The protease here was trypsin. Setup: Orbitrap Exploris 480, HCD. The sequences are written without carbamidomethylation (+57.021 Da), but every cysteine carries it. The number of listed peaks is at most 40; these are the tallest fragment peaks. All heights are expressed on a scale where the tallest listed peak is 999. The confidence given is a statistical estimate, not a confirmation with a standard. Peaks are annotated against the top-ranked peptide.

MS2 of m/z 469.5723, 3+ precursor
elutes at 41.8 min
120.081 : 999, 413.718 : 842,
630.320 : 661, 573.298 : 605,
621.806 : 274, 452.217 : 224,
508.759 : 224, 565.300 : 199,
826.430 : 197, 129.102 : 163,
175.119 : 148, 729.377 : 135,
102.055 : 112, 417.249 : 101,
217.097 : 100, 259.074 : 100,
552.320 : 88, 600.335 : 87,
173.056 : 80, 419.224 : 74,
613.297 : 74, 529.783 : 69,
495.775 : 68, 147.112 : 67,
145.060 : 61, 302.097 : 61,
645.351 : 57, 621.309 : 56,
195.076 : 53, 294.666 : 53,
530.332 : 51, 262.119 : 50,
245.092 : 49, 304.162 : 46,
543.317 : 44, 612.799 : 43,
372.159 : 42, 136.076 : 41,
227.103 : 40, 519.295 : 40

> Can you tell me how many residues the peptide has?
It has 11 residues.

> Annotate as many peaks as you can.
175.119 (y1), 304.162 (y2), 417.249 (y3), 530.332 (y4), 529.783 (y8++), 573.298 (y9++), 630.320 (y10++), 262.119 (b2), 621.309 (y10-H2O++), 621.806 (y10-NH3++), 245.092 (b2-NH3), 102.055 (imm. E), 120.081 (imm. F)

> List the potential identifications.
FNSNREEIIER [very strong]
Probably co-isolated: IPEGPVAEK/2 at m/z 470.26, with 147.112 (y1), 543.317 (y5), 600.335 (y6), 729.377 (y7), 826.430 (y8)